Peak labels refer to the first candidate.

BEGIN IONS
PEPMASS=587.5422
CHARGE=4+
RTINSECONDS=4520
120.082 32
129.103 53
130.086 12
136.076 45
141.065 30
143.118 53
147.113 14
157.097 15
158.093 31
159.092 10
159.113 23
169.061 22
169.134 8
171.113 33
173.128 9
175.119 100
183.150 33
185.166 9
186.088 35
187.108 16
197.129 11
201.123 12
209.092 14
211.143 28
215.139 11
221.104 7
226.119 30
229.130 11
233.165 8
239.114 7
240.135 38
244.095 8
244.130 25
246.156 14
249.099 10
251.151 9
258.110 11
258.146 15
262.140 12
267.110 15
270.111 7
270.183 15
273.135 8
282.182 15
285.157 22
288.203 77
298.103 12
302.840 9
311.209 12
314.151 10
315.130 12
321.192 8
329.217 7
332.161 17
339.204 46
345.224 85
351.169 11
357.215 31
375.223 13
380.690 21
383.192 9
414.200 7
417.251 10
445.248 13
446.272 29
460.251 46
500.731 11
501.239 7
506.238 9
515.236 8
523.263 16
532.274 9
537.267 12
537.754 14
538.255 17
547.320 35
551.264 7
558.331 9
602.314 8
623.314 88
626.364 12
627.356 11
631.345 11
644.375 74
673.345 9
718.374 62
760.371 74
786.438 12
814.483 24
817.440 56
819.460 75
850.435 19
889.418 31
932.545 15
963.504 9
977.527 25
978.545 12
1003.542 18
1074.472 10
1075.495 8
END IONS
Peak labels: 175.119 y1+; 288.203 y2+; 345.224 y3+; 446.272 y4+; 547.320 y5+; 644.375 y6+; 814.483 y8+; 186.088 b2+; 315.130 b3+; 626.364 y6-H2O+; 169.061 b2-NH3+; 298.103 b3-NH3+; 158.093 a2+; 136.076 imm(Y)
Interpretation: ANELM(ox)AHSYSHLYGIPTTGLR (high, 99%)
Modified residues: oxidation on M5
Elemental formula: C103H159N29O32S
Precursor mass error: -1.3 ppm
Intensity explained: 26%
Bond coverage: 9 of 20
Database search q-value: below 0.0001
Protein match: Nucleotide sugar epimerase (wbnF, B4F144)
Protein's organism: Proteus mirabilis
Measured neutral mass: 2346.140 Da
Order taken from the database: A1-N2, L4-Y13, G14-I15

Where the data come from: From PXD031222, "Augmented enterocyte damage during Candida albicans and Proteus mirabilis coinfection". Species listed for the study: Candida albicans and Proteus mirabilis HI4320. Recorded for this sample: strain: HI4320; medium: KBM cell culture medium; treatment: none (unconditioned medium); time: 5 h. Digestion was done with trypsin. The instrument in this experiment was Q Exactive HF.